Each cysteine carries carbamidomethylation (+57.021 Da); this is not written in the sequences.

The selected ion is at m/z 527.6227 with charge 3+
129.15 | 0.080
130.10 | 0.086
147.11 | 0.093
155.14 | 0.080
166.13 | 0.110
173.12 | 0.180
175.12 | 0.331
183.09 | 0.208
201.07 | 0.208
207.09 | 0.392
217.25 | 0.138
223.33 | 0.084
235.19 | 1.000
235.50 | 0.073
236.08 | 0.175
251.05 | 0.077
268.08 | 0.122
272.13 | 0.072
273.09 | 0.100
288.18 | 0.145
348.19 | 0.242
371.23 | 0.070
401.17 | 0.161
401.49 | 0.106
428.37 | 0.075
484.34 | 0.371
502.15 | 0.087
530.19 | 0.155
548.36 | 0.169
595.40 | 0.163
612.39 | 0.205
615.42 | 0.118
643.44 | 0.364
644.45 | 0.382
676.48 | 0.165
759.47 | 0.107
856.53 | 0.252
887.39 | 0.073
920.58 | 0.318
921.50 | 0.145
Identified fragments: 175.12 y1 +R, 288.18 y2 +L, 401.17 y3 +L, 548.36 y4 +M[Oxidation], 676.48 y5 +Q, 920.58 y7 +PF, 201.07 b2 +EA, 183.09 b2-18, 887.39 b8-18, 173.12 a2, 530.19 b5-18 or y4-18, 921.50 y7 M+1
First choice: EAIPHIPFQM[Oxidation]LLR (99%)
Modifications: oxidation on M10; Chemical formula: C73H117N19O18S; Calculated monoisotopic mass: 1579.8545 Da; Mass error: -5.2 ppm; From protein: pyruvate carboxylase (AB1Y20_022075, A0AB34JG84); Location: 687-699; Protein's organism: Prymnesium parvum; Precursor neutral mass: 1579.846 Da; Residues the ladder does not order: E1-A2, I3-I6, P7-F8

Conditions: Sample: Prymnesium parvum. The sample: strain: 12B1; material: lyophilized cell pellet; extract: tryptic peptides (urea/SDS lysate). Cleavage enzyme: trypsin. These are HCD spectra acquired on Orbitrap Fusion. Low-resolution MS/MS; allow 0.5 m/z on fragment masses.